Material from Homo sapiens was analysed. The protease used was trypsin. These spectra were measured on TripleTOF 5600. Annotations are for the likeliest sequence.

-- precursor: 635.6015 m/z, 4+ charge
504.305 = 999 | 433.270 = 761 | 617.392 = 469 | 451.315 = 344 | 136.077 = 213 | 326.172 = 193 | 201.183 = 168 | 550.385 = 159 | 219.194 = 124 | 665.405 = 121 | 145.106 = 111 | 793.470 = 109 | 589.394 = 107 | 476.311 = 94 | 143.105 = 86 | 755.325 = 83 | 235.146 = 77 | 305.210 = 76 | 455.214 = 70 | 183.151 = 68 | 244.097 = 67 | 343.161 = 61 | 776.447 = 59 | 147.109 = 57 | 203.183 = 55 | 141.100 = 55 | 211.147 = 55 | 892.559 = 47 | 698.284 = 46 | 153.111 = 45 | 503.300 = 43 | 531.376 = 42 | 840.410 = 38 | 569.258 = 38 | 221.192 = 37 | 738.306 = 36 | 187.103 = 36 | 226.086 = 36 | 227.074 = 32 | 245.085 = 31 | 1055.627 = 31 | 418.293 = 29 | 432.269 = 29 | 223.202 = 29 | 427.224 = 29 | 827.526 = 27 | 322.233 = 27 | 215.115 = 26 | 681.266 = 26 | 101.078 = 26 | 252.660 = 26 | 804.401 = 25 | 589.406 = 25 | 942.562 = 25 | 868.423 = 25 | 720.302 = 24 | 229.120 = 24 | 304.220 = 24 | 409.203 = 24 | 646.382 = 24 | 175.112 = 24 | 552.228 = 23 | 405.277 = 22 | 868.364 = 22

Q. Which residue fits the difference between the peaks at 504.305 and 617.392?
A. The spacing comes out at 113.087. That corresponds to leucine or isoleucine (L/I), residue mass 113.084.

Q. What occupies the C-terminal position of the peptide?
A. That is lysine (K).

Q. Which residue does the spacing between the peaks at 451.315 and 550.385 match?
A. It works out to 99.070, which fits valine (V) (residue mass 99.068).

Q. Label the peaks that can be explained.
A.
mz,ion
136.077,Imm-Y
305.210,cleaved tag
326.172,int(PLD)
343.161,int(VQD)
405.277,a1
433.270,b1
451.315,y1
455.214,int(PLDE)
476.311,a2
504.305,b2
550.385,y2
569.258,int(PLDEN)
589.394,a3
617.392,b3
665.405,y3
776.447,y4-NH3
793.470,y4
827.526,b5
942.562,b6

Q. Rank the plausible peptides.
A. [+304.2054]-QAIPLDENEGIYVQDVK[+304.2054]
Estimated probability: 0.99

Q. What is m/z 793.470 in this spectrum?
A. The signal at m/z 793.470 is annotated y4: the last 4 residues (QDVK), charge 1+.

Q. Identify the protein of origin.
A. Major vault protein (MVP, Q14764), residues 378 to 394.

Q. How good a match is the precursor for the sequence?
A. Theory gives m/z 635.6020; the error is then -0.9 ppm.